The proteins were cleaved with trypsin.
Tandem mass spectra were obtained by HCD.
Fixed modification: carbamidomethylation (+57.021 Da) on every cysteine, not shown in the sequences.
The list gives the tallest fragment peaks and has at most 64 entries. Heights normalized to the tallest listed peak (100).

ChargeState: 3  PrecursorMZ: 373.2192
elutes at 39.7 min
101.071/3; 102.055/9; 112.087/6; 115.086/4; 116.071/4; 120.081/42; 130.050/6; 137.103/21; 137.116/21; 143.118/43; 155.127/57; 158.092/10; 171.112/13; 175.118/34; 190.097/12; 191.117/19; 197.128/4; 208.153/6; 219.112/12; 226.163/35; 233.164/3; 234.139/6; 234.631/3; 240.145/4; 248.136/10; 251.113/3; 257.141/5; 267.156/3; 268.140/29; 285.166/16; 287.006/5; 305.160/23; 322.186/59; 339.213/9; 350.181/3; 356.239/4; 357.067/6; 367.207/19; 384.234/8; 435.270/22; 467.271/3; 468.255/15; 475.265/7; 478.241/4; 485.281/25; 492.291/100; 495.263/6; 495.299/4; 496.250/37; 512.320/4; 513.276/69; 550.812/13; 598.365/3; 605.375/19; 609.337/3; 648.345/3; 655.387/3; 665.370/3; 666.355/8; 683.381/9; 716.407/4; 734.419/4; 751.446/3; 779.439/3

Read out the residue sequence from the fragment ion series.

At charge 3+, a precursor m/z of 373.2192 gives a neutral mass of 1116.636 Da.

y series from the C-terminal end, starting value H2O + H+ (19.018):
y1 175.118: +156.100 = R
y2 322.186: +147.068 = F
y3 435.270: +113.084 = L/I
y4 492.291: +57.021 = G
y5 605.375: +113.084 = L/I
y6 734.419: +129.044 = E
From the final y ion to the full peptide (MH+): 383.22 = residues left unassigned

b series read N-terminus first; origin at a proton (1.007):
b2 285.166: +284.159 = a gap that could be Q + R
b3 384.234: +99.068 = V
b4 513.276: +129.042 = E
b6 683.381: +170.105 = a gap that could be A + V, or G + L/I
Gap from the last b ion to MH+ - H2O: 416.25 = residues left unassigned

So far the sequence reads [284.159]VELGLFR, with masses in place of the unread parts. L stands for leucine or isoleucine, which have the same mass.

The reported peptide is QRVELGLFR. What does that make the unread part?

284.159 Da is QR, whose residues add up to 284.160.
The whole peptide comes to 1116.640 Da, against 1116.636 measured.

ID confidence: 0.99
Peaks accounted for: y1 at 175.118, y2 at 322.186, y3 at 435.270, y4 at 492.291, y5 at 605.375, y6 at 734.419, y8++ at 495.299, b2 at 285.166, b3 at 384.234, b4 at 513.276, b4++ at 257.141, b6 at 683.381, y1-NH3 at 158.092, y2-NH3 at 305.160, y4-NH3 at 475.265, y6-H2O at 716.407, b2-H2O at 267.156, b2-NH3 at 268.140, b3-NH3 at 367.207, b4-H2O at 495.263, b4-NH3 at 496.250, b4-H2O++ at 248.136, b5-NH3 at 609.337, b6-H2O at 665.370, b6-NH3 at 666.355, b7-NH3 at 779.439, a1 at 101.071, a3 at 356.239, a4 at 485.281, a6 at 655.387, int(LG-CO) at 143.118, int(LG) at 171.112, immonium E at 102.055, immonium R-NH3 at 112.087, immonium F at 120.081